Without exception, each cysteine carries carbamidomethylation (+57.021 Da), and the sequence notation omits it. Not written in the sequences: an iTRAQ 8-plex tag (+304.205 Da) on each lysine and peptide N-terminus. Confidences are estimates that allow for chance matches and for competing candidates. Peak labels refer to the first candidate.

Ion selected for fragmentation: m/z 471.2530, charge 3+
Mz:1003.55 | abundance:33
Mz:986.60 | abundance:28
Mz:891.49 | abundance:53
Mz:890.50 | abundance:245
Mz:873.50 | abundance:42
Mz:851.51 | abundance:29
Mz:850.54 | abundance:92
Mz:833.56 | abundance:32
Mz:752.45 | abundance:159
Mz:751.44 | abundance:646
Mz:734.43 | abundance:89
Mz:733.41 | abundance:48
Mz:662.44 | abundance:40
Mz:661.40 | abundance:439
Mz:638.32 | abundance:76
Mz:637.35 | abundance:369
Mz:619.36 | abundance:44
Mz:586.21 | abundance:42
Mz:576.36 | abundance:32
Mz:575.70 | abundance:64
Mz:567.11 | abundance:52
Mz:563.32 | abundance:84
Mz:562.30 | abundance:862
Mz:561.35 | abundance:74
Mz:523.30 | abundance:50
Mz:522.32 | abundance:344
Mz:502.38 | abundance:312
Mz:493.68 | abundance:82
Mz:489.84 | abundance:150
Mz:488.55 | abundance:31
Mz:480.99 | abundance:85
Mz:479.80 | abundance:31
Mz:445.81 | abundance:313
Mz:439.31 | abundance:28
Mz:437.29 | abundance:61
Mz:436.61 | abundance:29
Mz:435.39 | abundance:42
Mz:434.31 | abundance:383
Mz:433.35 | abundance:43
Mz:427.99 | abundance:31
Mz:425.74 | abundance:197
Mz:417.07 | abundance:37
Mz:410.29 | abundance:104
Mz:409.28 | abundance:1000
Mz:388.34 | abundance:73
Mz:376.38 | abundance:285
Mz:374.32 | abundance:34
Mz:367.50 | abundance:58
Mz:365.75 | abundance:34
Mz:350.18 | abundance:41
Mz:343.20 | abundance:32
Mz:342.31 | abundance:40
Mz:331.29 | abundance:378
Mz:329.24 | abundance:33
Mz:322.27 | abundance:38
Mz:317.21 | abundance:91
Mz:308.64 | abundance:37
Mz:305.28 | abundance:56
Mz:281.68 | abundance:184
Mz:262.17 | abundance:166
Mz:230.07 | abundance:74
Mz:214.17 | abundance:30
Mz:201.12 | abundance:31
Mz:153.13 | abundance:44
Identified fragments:
y2 262.17
b2^2 281.68
b3^2 331.29
y6^2 376.38
b4^2 388.34
y3 409.28
y3+i 410.29
y7^2 425.74
b1 434.31
b1+i 435.39
b5^2 445.81
y8-H2O^2 480.99
y8^2 489.84
b6^2 502.38
y4 522.32
y4+i 523.30
b2 562.30
b2+i 563.32
y5 637.35
y5+i 638.32
b3 661.40
b3+i 662.44
y6-H2O 733.41
y6-NH3 734.43
y6 751.44
y6+i 752.45
y7 850.54
y7+i 851.51
b5-NH3 873.50
b5 890.50
b5+i 891.49
b6 1003.55
Top hit: EQVNDLFSR
Posterior probability: 0.99
Other contenders: none in contention
Mods: only the fixed ones
Formula: C54[13C]7H98N17[15N]O20
Mass error: -2.7 ppm
Matched intensity: 84%
Bonds covered: 7 of 8
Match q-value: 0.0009

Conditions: Sample organism: Rattus rattus. Experimental condition: material: INS-1E insulinoma cells; strain: INS-1E. The peptides come from proteins digested with trypsin. The spectra come from LTQ Orbitrap Velos, and fragmentation was by CID. Fragments were measured at unit resolution, so match them within 0.5 m/z.